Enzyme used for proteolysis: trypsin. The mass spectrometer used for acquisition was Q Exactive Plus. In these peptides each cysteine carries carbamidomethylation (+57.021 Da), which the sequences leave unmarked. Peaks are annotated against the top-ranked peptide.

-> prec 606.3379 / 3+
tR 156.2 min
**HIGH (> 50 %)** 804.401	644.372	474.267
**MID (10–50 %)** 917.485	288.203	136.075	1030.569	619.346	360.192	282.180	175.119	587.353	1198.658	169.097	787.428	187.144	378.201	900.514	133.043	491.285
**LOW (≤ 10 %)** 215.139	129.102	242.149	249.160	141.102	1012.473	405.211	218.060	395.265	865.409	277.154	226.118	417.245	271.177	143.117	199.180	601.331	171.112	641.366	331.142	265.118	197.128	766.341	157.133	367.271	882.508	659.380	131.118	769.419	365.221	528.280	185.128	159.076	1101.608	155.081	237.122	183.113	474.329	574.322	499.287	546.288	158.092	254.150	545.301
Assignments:
m/z 175.119: y1 +R
m/z 288.203: y2 +L
m/z 417.245: y3 +E
m/z 474.267: y4 +G
m/z 587.353: y5 +L
m/z 644.372: y6 +G
m/z 804.401: y7 +C
m/z 917.485: y8 +L
m/z 1030.569: y9 +L
m/z 1101.608: y10 +A
m/z 1198.658: y11 +P
m/z 215.139: b2 +LT
m/z 378.201: b3 +Y
m/z 491.285: b4 +L
m/z 619.346: b5 +Q
m/z 787.428: b7 +PA
m/z 900.514: b8 +L
m/z 158.092: y1-NH3
m/z 271.177: y2-NH3
m/z 197.128: b2-H2O
m/z 360.192: b3-H2O
m/z 601.331: b5-H2O
m/z 769.419: b7-H2O
m/z 882.508: b8-H2O
m/z 187.144: a2
m/z 141.102: internal-PA-CO
m/z 143.117: internal-GL-CO
m/z 157.133: internal-AL-CO
m/z 169.097: internal-PA
m/z 171.112: internal-GL
m/z 185.128: internal-AL
m/z 218.060: internal-CG
m/z 226.118: internal-QP
m/z 237.122: internal-TY-CO
m/z 242.149: internal-LQ
m/z 249.160: internal-YL-CO
m/z 265.118: internal-TY
m/z 277.154: internal-YL
m/z 282.180: internal-PAL
m/z 331.142: internal-LCG
m/z 395.265: internal-PALL
m/z 405.211: internal-YLQ
m/z 133.043: imm. C(cam)
m/z 136.075: imm. Y
Candidate sequences:
1. LTYLQPALLCGLGELR (secure)
Modifications: only the fixed ones; Monoisotopic mass: 1815.9917 Da; Error: +0.1 ppm; Share of listed intensity explained: 90%; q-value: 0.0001; Order not fixed by the main ion series: L1-T2